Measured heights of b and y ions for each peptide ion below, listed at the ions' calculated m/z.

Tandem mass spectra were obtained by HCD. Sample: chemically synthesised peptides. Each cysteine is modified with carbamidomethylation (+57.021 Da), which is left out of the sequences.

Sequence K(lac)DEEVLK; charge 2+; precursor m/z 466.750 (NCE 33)
147.113  100 y1
732.377  83 y6
260.197  61 y2
574.235  31 b4
445.193  26 b3
316.150  23 b2
617.350  23 y5
359.265  13 y3
488.308  13 y4
673.304  5 b5

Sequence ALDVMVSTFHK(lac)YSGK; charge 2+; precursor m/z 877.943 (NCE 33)
300.155  100 b3
1126.553  65 y9
1225.621  43 y10
204.134  42 y2
1356.662  36 y11
399.224  32 b4
185.128  25 b2
791.405  25 y6
654.346  22 y5
291.166  18 y3
1039.521  17 y8
938.473  14 y7
454.230  14 y4
530.264  14 b5
147.113  11 y1
1570.757  7 y13
613.314  5 y10²⁺
563.780  5 y9²⁺
678.834  5 y11²⁺
1455.730  5 y12
629.333  4 b6
1301.656  4 b11
728.369  4 y12²⁺
1101.540  3 b10
1464.719  2 b12
785.882  2 y13²⁺
1551.751  1 b13
842.424  1 y14²⁺
520.264  1 y8²⁺
716.365  1 b7

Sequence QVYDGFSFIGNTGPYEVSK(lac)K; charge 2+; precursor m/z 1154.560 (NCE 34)
1251.622  100 y11
434.261  89 y3
228.134  84 b2
147.113  58 y1
533.329  37 y4
1364.706  33 y12

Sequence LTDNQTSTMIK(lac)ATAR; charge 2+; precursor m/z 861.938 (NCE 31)
862.482  100 y7
1151.609  14 y10
1050.561  14 y9
618.357  11 y5
418.241  8 y4
963.529  7 y8
731.441  6 y6
175.119  5 y1
347.204  5 y3
444.209  3 b4
215.139  3 b2
246.156  3 y2
572.267  3 b5
330.166  2 b3
1279.667  2 y11
673.315  1 b6
1508.737  1 y13
1393.710  1 y12
1105.519  1 b10
1305.635  1 b11
576.308  1 y10²⁺
760.347  1 b7
1376.673  1 b12
653.321  1 b11²⁺
640.337  1 y11²⁺
431.744  1 y7²⁺
1609.785  1 y14
739.364  1 b13²⁺
1477.720  1 b13

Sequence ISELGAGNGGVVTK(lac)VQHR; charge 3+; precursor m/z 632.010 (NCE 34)
175.119  100 y1
939.537  86 y7
840.469  85 y6
201.123  42 b2
440.236  33 y3
330.166  33 b3
576.828  31 y10²⁺
739.421  30 y5
539.305  26 y4
312.178  25 y2
1152.648  21 y10
470.272  16 y7²⁺
1095.627  14 y9
548.317  13 y9²⁺
727.896  13 b15²⁺
742.373  9 b8
420.738  8 y6²⁺

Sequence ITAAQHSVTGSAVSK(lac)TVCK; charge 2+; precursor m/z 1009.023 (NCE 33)
1223.638  100 b13
622.331  88 b6
215.139  57 b2
709.363  56 b7
147.113  46 y1

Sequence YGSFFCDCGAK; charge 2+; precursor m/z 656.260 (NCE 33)
857.328  100 y7
710.260  79 y6
221.092  58 b2
435.202  46 y4
1148.450  43 y10
308.124  33 b3
1004.396  30 y8
550.229  30 y5
1091.428  25 y9
147.113  21 y1
275.171  14 y3
429.168  8 y7²⁺
218.150  6 y2
502.702  3 y8²⁺
455.193  2 b4

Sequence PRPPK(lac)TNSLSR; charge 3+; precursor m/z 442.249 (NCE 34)
254.161  100 b2
462.267  60 y4
677.358  52 y6
576.310  47 y5
175.119  46 y1
262.151  24 y2
324.695  23 b5²⁺
375.235  21 y3
487.767  18 y8²⁺
536.293  17 y9²⁺
648.383  15 b5
614.344  14 y10²⁺
351.214  11 b3
974.527  8 y8
877.474  8 y7
749.430  4 b6
863.473  3 b7
448.267  3 b4
432.240  2 b7²⁺

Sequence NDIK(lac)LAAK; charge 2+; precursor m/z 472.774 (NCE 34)
602.387  100 y5
402.271  61 y4
289.187  55 y3
230.077  52 b2
715.471  42 y6
147.113  39 y1
218.150  35 y2
343.161  17 b3
543.277  5 b4
358.239  4 y6²⁺
301.697  2 y5²⁺
656.361  2 b5

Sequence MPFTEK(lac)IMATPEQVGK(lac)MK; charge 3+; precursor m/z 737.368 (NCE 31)
988.513  100 y8
494.760  80 y8²⁺
919.459  61 b7
535.291  56 y4
634.359  35 y5
762.418  29 y6
806.375  26 b6
891.460  26 y7
446.234  19 y7²⁺
147.113  18 y1
1050.500  13 b8
991.502  13 y16²⁺
606.259  12 b5
545.284  11 y9²⁺
376.169  11 b3
1089.561  11 y9
403.691  11 b6²⁺
278.153  10 y2
460.233  9 b7²⁺
1121.537  8 b9
724.844  7 b12²⁺
478.269  4 y3
561.272  4 b9²⁺
838.407  4 b14²⁺
1291.638  2 y11
611.796  2 b10²⁺
525.754  1 b8²⁺
966.976  1 b16²⁺
1032.496  1 b17²⁺

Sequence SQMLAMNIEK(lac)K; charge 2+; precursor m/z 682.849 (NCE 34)
216.098  100 b2
905.476  41 y7
347.229  34 y2
347.138  29 b3
1018.560  23 y8
834.439  23 y6
1149.601  22 y9
476.271  15 y3
703.398  13 y5
147.113  12 y1
589.356  10 y4
460.222  4 b4
575.304  4 y9²⁺
531.260  3 b5
889.427  1 b8
662.300  1 b6

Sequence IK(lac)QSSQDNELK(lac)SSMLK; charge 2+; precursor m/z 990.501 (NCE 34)
314.207  100 b2
147.113  80 y1
1538.737  64 y13
478.269  47 y4
765.417  46 y6
260.197  45 y2